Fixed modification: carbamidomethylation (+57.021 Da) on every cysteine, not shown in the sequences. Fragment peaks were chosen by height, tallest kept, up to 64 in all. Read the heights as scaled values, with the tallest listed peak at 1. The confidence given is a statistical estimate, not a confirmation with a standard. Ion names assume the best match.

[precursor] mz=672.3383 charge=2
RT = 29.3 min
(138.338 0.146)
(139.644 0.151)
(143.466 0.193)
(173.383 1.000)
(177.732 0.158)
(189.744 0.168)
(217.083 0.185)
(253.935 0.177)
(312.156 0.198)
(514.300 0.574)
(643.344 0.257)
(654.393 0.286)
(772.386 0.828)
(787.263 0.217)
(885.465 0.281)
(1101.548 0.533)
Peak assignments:
* 514.300 = y4
* 643.344 = y5
* 772.386 = y6
* 885.465 = y7
* 1101.548 = y9
* 312.156 = b3-H2O
* 217.083 = internal SE
Best hit: ELSEIEEPLER (99%)
Chemical formula: C57H94N14O23 | Precursor mass error: +0.3 ppm | Explained intensity: 53% | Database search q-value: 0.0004 | Protein: Type I restriction enzyme endonuclease subunit (hsdR, A0A0D8FU28) | Protein positions: 210-220 | Protein's organism: Ferrimicrobium acidiphilum | Residues whose order the peaks leave open: E1-L2, S3-E4, P8-R11

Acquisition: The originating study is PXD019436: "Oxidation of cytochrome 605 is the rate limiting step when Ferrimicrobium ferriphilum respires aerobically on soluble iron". The sample is from Ferrimicrobium acidiphilum DSM 19497. The sample: strain: DSM 19497; material: cells. Cleavage enzyme: trypsin. Tandem mass spectra were obtained on Orbitrap Fusion by means of HCD fragmentation.